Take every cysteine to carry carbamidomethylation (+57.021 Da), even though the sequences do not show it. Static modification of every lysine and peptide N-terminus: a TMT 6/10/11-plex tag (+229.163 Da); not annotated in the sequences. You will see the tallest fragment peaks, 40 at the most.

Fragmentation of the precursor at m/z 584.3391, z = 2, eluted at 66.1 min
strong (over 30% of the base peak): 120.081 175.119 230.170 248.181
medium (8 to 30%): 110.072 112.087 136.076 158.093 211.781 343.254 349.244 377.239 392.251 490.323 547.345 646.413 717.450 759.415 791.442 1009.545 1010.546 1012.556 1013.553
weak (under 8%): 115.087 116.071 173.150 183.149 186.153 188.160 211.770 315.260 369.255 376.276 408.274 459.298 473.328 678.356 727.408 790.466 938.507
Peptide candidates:
1. FLGVAFER [0.99]
PTMs: only the fixed ones | Formula: C53[13C]4H87N12[15N]O13 | Monoisotopic mass: 1166.6651 Da | Share of listed intensity explained: 52% | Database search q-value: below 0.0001 | Order not fixed by the main ion series: F6-E7
Ions assigned: 112.087 (imm. R-NH3); 120.081 (imm. F); 158.093 (y(1)-NH3); 175.119 (y(1)); 230.170 (cleaved tag); 349.244 (a(1)); 377.239 (b(1)); 490.323 (b(2)); 547.345 (b(3)); 646.413 (b(4)); 678.356 (y(6)); 717.450 (b(5)); 791.442 (y(7))

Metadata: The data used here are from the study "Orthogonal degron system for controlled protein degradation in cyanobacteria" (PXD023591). The sample was sourced from Synechococcus elongatus PCC 7942 = FACHB-805. Conditions of this sample: strain: PCC 7942; method: TMT labelling, nanoLC-MS/MS Q Exactive HF-X, HCD DDA; mixed conditions: uninduced, 2 h induced, 4 h induced degron system (3 replicates each). The peptides come from proteins digested with trypsin.